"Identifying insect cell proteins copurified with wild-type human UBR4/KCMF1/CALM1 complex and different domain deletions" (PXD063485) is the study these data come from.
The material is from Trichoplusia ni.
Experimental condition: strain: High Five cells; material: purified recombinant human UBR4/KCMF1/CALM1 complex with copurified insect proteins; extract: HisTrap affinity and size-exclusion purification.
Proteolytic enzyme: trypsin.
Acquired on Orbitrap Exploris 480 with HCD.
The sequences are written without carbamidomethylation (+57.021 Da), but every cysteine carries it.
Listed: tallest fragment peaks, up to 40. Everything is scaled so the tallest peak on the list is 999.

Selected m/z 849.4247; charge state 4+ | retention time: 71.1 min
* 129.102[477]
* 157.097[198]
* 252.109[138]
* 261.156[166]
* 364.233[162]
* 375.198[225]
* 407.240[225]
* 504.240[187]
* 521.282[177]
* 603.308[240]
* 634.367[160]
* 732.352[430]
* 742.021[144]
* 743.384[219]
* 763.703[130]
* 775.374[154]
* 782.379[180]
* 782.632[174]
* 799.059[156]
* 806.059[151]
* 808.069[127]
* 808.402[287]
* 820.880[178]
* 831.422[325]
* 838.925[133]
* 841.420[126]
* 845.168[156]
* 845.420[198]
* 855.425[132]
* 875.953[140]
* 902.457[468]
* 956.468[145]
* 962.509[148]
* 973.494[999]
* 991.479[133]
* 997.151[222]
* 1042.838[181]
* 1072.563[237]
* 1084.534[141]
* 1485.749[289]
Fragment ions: 261.156 -> y2 | 375.198 -> y3 | 504.240 -> y4 | 603.308 -> y5 | 732.352 -> y6 | 831.422 -> y7 | 902.457 -> y8 | 973.494 -> y9 | 1072.563 -> y10 | 1485.749 -> y14 | 743.384 -> y14 2+ | 875.953 -> y16 2+ | 1084.534 -> y20 2+ | 157.097 -> b1 | 407.240 -> b3 | 521.282 -> b4 | 634.367 -> b5 | 962.509 -> b8 | 808.069 -> b21 3+ | 855.425 -> b23 3+ | 956.468 -> y9-NH3 | 129.102 -> a1 | 845.168 -> precursor-NH3 4+ | 252.109 -> internal-HN | 808.402 -> b21 3+ M+1 | 845.420 -> precursor-NH3 4+ M+1
Hits:
1. (+43.01)-LIHNLVNDQHTNSDHKPTNTVAAVEVENNK, 90%
Mods: carbamylation on the N-terminus | Chemical formula: C142H228N46O51 | Calculated mass: 3393.6662 Da | Precursor error: +1.0 ppm | Matched intensity: 75% | Backbone bonds with an ion: 17 of 29 | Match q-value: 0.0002 | Order taken from the database: I2-H3, V6-D8, Q9-H10, T11-D14, H15-K16, P17-T20, N29-K30